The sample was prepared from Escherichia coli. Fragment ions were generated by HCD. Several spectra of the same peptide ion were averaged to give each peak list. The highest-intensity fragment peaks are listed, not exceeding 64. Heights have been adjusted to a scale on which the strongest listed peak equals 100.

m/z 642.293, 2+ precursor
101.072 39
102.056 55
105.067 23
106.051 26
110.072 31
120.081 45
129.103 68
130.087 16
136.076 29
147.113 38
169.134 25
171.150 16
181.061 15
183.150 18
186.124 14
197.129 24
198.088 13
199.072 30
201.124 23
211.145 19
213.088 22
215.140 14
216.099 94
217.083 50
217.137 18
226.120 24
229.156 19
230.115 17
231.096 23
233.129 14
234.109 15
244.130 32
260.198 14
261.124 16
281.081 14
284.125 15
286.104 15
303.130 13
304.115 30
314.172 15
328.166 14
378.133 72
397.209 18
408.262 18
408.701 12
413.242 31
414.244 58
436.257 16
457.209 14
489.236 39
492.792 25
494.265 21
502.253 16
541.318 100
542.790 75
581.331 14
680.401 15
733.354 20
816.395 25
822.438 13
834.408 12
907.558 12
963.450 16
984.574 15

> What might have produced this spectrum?
YPVEPFTESQS (99%)

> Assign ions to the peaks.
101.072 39 imm. Q
102.056 55 imm. E
105.067 23 unassigned
106.051 26 y(1)
110.072 31 unassigned
120.081 45 imm. F
129.103 68 unassigned
130.087 16 unassigned
136.076 29 imm. Y
147.113 38 unassigned
169.134 25 unassigned
171.150 16 unassigned
181.061 15 unassigned
183.150 18 unassigned
186.124 14 unassigned
197.129 24 unassigned
198.088 13 unassigned
199.072 30 unassigned
201.124 23 unassigned
211.145 19 unassigned
213.088 22 unassigned
215.140 14 unassigned
216.099 94 y(2)-H2O
217.083 50 y(2)-NH3
217.137 18 unassigned
226.120 24 unassigned
229.156 19 unassigned
230.115 17 unassigned
231.096 23 unassigned
233.129 14 a(2)
234.109 15 y(2)
244.130 32 unassigned
260.198 14 unassigned
261.124 16 b(2)
281.081 14 unassigned
284.125 15 unassigned
286.104 15 unassigned
303.130 13 y(3)-H2O
304.115 30 y(3)-NH3
314.172 15 unassigned
328.166 14 unassigned
378.133 72 unassigned
397.209 18 unassigned
408.262 18 unassigned
408.701 12 unassigned
413.242 31 unassigned
414.244 58 unassigned
436.257 16 unassigned
457.209 14 unassigned
489.236 39 b(4)
492.792 25 unassigned
494.265 21 unassigned
502.253 16 unassigned
541.318 100 unassigned
542.790 75 unassigned
581.331 14 unassigned
680.401 15 unassigned
733.354 20 b(6)
816.395 25 b(7)-H2O
822.438 13 unassigned
834.408 12 b(7)
907.558 12 unassigned
963.450 16 b(8)
984.574 15 unassigned

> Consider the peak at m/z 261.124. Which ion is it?
The ion at m/z 261.124 is b(2), corresponding to the first 2 residues (YP), charge 1+.

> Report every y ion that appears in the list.
y1 and y2.